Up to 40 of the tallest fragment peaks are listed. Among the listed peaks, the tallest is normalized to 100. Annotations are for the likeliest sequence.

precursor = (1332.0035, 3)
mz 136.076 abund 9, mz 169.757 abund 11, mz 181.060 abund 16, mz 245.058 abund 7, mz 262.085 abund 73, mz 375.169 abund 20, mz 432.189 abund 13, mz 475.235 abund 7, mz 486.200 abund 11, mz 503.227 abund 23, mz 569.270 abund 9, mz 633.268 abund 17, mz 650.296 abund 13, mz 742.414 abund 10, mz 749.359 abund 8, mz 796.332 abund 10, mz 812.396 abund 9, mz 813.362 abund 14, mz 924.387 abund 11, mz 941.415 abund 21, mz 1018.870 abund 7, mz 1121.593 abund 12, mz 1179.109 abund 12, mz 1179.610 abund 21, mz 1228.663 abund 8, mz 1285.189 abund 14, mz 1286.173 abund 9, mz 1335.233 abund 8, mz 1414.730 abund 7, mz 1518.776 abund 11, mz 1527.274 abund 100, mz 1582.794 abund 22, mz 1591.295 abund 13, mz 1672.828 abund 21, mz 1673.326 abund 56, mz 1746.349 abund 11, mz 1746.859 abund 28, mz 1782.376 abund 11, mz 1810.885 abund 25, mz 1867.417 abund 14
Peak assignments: y14^2+ (742.414), y21^2+ (1121.593), y22^2+ (1179.109), y23^2+ (1228.663), y24^2+ (1285.189), y26^2+ (1414.730), y28^2+ (1527.274), y29^2+ (1591.295), y30^2+ (1672.828), b2 (262.085), b3 (375.169), b4 (432.189), b5 (503.227), b6 (650.296), b7 (813.362), b8 (941.415), y28-NH3^2+ (1518.776), y29-NH3^2+ (1582.794), b2-NH3 (245.058), b5-NH3 (486.200), b6-NH3 (633.268), b7-CH4SO (749.359), b7-NH3 (796.332), b8-NH3 (924.387), a5 (475.235), imm. Y (136.076), y22^2+ 13C (1179.610), y30^2+ 13C (1673.326)
Possible peptides:
- NM[Oxidation]IGAFYQPQC[Carbamidomethyl]VLVDTDTLNTLPDRELASGVAEVIK - 90%
Modified residues: oxidation on M2 and carbamidomethylation on C11
Monoisotopic mass: 3992.9864 Da
Cleavages seen: 13 of 35
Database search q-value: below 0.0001
Source protein: 3-dehydroquinate synthase (AXG93_4324s1570, A0A176W020)
Residues: 257-292
Observed mass: 3992.989 Da
Residues whose order the peaks leave open: N1-M2, P9-Q10, C11-V12, T16-L22, P23-K36

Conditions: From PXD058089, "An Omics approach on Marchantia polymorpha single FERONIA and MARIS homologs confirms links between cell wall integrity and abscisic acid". Sample organism: Marchantia polymorpha. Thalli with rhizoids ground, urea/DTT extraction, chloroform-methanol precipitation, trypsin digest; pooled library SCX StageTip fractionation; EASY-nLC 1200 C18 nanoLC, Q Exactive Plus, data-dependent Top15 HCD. The sample: run type: fraction series; material: thallus with rhizoids; pooled conditions: Tak-1, Tak-2, Mpfer-1, Mpmri-1; extract: strong cation exchange fractionation; fraction: SCX fraction 8. Protease used: trypsin. How were the spectra acquired? On Q Exactive Plus, using HCD.